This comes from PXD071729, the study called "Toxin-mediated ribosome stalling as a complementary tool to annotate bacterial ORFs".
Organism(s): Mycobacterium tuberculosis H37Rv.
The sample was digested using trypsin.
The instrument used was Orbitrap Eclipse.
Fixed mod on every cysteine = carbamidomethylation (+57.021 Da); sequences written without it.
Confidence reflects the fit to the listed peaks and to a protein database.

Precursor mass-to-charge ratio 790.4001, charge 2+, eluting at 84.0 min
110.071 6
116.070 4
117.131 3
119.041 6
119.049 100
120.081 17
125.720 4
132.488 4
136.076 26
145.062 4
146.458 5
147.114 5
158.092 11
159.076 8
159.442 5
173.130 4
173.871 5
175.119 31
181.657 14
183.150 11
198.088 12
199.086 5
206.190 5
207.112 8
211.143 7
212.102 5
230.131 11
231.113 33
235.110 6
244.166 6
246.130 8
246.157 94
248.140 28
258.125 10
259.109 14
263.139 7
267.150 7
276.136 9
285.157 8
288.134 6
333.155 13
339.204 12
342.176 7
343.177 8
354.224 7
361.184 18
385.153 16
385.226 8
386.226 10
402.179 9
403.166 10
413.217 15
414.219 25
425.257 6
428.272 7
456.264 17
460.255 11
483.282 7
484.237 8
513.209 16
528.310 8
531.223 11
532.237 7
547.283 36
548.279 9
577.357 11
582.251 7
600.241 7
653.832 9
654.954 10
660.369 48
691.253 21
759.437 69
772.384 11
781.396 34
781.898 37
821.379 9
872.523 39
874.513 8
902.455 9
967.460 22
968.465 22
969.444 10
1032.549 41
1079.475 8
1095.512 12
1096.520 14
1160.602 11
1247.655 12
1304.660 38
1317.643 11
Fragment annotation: y_1 (175.119); y_2 (246.157); y_3 (361.184); y_4 (460.255); y_5 (547.283); y_6 (660.369); y_7 (759.437); y_8 (872.523); y_9 (1032.549); y_10 (1160.602); y_11 (1247.655); y_12 (1304.660); b_2 (276.136); b_3 (333.155); y_1-NH3 (158.092); y_3-H2O (343.177); b_2-H2O (258.125); b_2-NH3 (259.109); b_4-H2O (402.179); b_4-NH3 (403.166); b_5-NH3 (531.223); b_6-NH3 (691.253); a_2 (248.140); parent-H2O(2+) (781.396); parent-NH3(2+) (781.898); internal GS (145.062); F immonium (120.081)
Possible peptides:
* QFGSQCIVLSVDAR | 0.99
Mods: only the fixed ones | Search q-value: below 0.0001 | Taxon: Mycobacterium tuberculosis | Neutral mass: 1578.786 Da | Residues whose order the peaks leave open: Q1-F2